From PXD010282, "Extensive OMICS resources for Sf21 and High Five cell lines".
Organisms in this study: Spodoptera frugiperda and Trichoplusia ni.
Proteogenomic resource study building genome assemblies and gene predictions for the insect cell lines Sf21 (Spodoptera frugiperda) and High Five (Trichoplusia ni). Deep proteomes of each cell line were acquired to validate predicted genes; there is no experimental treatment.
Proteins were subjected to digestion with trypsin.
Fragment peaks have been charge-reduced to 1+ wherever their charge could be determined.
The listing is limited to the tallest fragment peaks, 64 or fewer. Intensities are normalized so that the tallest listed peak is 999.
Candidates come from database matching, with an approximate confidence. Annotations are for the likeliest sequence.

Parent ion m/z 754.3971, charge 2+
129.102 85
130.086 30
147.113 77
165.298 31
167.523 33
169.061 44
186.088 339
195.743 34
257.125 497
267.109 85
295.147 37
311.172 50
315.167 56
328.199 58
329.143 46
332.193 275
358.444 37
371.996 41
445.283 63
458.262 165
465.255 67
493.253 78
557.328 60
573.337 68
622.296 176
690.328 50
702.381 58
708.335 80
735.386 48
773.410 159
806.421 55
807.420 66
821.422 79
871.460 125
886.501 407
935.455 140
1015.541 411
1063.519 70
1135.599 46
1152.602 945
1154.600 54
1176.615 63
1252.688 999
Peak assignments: y1 +K at 147.113 | y3 +GQ at 332.193 | y4 +I at 445.283 | y5 +Q at 573.337 | y6 +E at 702.381 | y7 +A at 773.410 | y8 +L at 886.501 | y9 +E at 1015.541 | y10 +H at 1152.602 | b2 +AN at 186.088 | b3 +A at 257.125 | b5 +VH at 493.253 | b6 +E at 622.296 | b7 +L at 735.386 | b8 +A at 806.421 | b9 +E at 935.455 | b10 +Q at 1063.519 | b11 +I at 1176.615 | y1-H2O at 129.102 | y1-NH3 at 130.086 | y3-NH3 at 315.167 | b2-NH3 at 169.061 | a5 at 465.255 | int. HE at 267.109 | int. AEQ at 329.143
Candidates:
  ANAVHELAEQIGQK - 99%
Modified residues: none; Explained intensity: 68%; Bonds covered: 11 of 13; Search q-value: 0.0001; Observed mass: 1506.780 Da; Order taken from the database: A1-N2, G12-Q13